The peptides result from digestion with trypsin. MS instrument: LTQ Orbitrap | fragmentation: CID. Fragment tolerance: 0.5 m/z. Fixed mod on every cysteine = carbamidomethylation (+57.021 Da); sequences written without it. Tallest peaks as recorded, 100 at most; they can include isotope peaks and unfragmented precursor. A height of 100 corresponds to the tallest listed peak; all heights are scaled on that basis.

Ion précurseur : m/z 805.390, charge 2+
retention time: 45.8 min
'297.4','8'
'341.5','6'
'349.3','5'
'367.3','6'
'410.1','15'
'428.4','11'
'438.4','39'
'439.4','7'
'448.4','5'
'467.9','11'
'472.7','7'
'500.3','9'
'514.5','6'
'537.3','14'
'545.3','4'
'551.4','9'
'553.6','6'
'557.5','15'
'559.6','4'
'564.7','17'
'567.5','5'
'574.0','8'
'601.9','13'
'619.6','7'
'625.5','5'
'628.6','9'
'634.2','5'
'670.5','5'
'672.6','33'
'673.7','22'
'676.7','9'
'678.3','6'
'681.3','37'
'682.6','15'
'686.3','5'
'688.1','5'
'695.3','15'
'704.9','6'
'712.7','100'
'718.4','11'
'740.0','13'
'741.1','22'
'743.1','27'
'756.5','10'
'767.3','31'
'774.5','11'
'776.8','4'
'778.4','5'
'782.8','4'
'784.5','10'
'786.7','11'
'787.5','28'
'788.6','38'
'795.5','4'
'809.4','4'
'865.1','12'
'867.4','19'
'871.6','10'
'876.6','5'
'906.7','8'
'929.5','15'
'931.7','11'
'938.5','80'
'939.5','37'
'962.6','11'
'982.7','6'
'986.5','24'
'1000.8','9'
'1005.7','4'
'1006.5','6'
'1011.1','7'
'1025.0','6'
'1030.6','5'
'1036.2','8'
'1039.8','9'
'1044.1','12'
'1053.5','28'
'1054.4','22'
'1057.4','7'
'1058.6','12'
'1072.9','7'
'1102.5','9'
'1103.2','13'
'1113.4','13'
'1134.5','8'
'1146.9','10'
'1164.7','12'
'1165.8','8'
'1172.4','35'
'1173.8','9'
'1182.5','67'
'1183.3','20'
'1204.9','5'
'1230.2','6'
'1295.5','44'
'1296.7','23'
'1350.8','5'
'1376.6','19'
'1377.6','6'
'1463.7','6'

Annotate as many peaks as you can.
438.4 is y4+; 681.3 is y7+; 867.4 is y9+; 938.5 is y10+; 1053.5 is y11+; 1182.5 is y12+; 1295.5 is y13+; 712.7 is y14++; 428.4 is b4+; 557.5 is b5+; 672.6 is b6+; 929.5 is b9+; 986.5 is b10+; 1057.4 is b11+; 1172.4 is b12+; 1376.6 is b14+; 1463.7 is b15+; 439.4 is y4+ M+1; 939.5 is y10+ M+1; 1054.4 is y11+ M+1; 1183.3 is y12+ M+1; 1296.7 is y13+ M+1; 1377.6 is b14+ M+1

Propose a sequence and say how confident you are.
SVKIEDAGEGADGFSK, secure, 99%

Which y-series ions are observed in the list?
y4, y7, y9, y10, y11, y12, y13 and y14.

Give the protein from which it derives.
Bifunctional 2',3'-cyclic-nucleotide 2'-phosphodiesterase/3'-nucleotidase (E0H31_09320, A0A8G2MR38, Rhizobium leguminosarum), residues 642 to 657 (other genes whose proteins hold it: 1).